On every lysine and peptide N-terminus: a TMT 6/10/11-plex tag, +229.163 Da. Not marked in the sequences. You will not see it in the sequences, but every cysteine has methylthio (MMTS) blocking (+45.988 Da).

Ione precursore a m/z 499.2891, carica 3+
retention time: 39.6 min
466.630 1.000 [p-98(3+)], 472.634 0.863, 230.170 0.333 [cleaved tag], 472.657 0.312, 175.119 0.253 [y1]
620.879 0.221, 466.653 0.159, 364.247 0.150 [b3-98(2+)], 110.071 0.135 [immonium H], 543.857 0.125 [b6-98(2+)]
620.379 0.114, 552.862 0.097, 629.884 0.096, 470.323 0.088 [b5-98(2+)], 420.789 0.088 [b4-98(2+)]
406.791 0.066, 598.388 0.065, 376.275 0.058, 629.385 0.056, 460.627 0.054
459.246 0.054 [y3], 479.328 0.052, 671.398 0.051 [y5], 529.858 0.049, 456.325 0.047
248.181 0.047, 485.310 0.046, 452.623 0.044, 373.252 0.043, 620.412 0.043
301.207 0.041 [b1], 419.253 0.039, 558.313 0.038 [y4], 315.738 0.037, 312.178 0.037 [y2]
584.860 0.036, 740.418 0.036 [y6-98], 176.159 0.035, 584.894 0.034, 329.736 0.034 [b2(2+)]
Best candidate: AKS[Phospho]IVFHR
P(correct): 0.99
Chemical formula: C60[13C]8H113N16[15N]2O17P
Calculated monoisotopic mass: 1494.8478 Da
Explained intensity: 48%
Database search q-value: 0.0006
Precursor neutral mass: 1494.845 Da

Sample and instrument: The specimen is from Mus musculus. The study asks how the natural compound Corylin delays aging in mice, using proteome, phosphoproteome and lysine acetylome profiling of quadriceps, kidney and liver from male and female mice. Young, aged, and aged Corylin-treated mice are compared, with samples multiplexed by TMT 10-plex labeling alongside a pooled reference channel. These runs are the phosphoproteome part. Sample details: strain: C57BL/6J; material: quadriceps muscle; extract: TiO2 phosphopeptide enrichment (acetyl-lysine flow-through); sex: male; mixed groups: young, aged, aged + Corylin, pooled reference. Peptides were produced with trypsin as the protease. The peptides were measured on Orbitrap Fusion Lumos.